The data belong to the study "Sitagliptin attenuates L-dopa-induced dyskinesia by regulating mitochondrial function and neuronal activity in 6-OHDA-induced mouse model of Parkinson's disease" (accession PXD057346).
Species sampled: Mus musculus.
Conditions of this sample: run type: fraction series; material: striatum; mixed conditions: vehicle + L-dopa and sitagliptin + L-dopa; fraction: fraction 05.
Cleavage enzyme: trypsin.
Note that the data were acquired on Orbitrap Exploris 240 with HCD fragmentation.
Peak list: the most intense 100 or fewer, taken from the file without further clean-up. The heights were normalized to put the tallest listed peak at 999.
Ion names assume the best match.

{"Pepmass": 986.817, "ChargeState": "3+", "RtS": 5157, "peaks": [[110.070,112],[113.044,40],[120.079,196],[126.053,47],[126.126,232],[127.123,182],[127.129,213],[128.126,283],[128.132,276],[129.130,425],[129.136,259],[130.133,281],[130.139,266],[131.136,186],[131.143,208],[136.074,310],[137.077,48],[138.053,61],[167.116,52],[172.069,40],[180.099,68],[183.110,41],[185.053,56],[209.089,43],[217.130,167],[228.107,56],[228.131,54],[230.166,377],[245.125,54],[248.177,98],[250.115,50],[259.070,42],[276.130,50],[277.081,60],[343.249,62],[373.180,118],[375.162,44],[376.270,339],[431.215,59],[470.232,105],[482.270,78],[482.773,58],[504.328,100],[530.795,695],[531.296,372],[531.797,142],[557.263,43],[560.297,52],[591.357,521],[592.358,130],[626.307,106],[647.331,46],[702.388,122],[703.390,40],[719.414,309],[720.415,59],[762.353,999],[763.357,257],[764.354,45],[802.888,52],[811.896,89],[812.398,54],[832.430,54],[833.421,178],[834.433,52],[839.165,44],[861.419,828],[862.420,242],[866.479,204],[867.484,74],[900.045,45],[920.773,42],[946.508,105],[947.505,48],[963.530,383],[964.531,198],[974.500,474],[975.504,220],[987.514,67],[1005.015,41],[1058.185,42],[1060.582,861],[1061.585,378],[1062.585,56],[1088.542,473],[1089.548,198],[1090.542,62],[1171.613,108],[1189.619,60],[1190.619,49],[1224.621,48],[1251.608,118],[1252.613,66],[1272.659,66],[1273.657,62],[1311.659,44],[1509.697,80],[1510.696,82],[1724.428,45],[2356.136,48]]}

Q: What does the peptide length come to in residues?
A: 22 residues in total.

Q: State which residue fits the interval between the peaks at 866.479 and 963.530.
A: Between the peaks lies a gap of 97.051, matching proline (P), for which the residue mass is 97.053.

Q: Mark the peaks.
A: 120.079 immonium F, 126.126 tag reporter, 127.123 tag reporter, 127.129 tag reporter, 128.126 tag reporter, 128.132 tag reporter, 129.130 tag reporter, 129.136 tag reporter, 130.133 tag reporter, 130.139 tag reporter, 131.136 tag reporter, 131.143 tag reporter, 136.074 immonium Y, 137.077 immonium Y isotope, 172.069 internal GN, 217.130 internal PF-CO, 228.131 internal IN, 230.166 tag ion, 245.125 internal PF, 259.070 internal M(+15.99)E-H2O, 276.130 internal FQ, 277.081 internal M(+15.99)E, 343.249 b1, 373.180 internal PFQ, 375.162 internal NLM(+15.99), 376.270 y1, 470.232 internal PPFQ, 482.270 y6 2+, 482.773 y6 2+ isotope, 504.328 y2, 530.795 y7 2+, 531.296 y7 2+ isotope, 531.797 y7 2+ 2nd isotope, 557.263 internal PPFQS, 560.297 b3, 591.357 y3, 592.358 y3 isotope, 647.331 b4, 702.388 y4-NH3, 703.390 y4-NH3 isotope, 719.414 y4, 720.415 y4 isotope, 762.353 b5, 763.357 b5 isotope, 764.354 b5 2nd isotope, 833.421 a6, 861.419 b6, 862.420 b6 isotope, 866.479 y5, 867.484 y5 isotope, 946.508 y6-NH3, 947.505 y6-NH3 isotope, 963.530 y6, 964.531 y6 isotope, 974.500 b7, 975.504 b7 isotope, 1060.582 y7, 1061.585 y7 isotope, 1062.585 y7 2nd isotope, 1088.542 b8, 1089.548 b8 isotope, 1171.613 y8-H2O, 1189.619 y8, 1190.619 y8 isotope, 1251.608 b9, 1252.613 b9 isotope, 1272.659 y9-CH4SO, 1273.657 y9-CH4SO isotope, 1509.697 b12, 1510.696 b12 isotope

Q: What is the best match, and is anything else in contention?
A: (+229.16)-LGC(+57.02)SDVINYSGNLM(+15.99)EPPFQSQK(+229.16) (confidence 99%)

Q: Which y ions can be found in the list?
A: y1, y2, y3, y4, y5, y6, y7 and y8.

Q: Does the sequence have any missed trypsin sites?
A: None.